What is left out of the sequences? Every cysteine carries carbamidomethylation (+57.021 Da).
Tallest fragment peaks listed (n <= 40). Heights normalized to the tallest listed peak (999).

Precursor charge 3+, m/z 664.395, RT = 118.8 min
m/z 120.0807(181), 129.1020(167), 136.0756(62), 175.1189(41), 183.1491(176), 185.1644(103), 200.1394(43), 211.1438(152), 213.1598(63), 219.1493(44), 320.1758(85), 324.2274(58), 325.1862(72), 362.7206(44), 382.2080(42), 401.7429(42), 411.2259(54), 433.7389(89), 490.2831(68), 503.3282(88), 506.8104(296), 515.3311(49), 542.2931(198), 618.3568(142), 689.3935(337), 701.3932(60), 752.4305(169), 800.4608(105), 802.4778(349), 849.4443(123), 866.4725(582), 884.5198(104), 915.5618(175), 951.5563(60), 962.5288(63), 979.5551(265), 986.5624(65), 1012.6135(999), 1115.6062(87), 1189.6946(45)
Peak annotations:
  1012.6135 y9+
  866.4725 b9+
  802.4778 y7+
  689.3935 y6+
  506.8104 y9++
  979.5551 b10+
  542.2931 b6+
  183.1491 int. PL-CO
  915.5618 y8+
  752.4305 b8+
  129.1020 y1-H2O+
  211.1438 int. PL
  618.3568 y5+
  849.4443 b9-NH3+
  433.7389 b9++
  503.3282 y4+
  320.1758 b7++
  325.1862 int. PLN
  490.2831 b10++
  962.5288 b10-NH3+
  951.5563 a10+
  324.2274 int. IPL
  1189.6946 b12+
  382.2080 int. GPLN
  401.7429 y7++
Sequences that fit:
  KEGGLGPLNIPLLADVTRK	99%
Modified residues: none | Chemical formula: C89H155N25O26 | Cleavages seen: 10 of 18 | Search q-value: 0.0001 | Residues whose order the peaks leave open: K1-G6, V16-K19

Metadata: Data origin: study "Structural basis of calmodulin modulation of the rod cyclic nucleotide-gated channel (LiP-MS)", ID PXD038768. organism=Bos taurus. Sample details: material: rod outer segment membranes. Cleaved with trypsin. The instrument in this experiment was Orbitrap Exploris 480; ions were fragmented by HCD.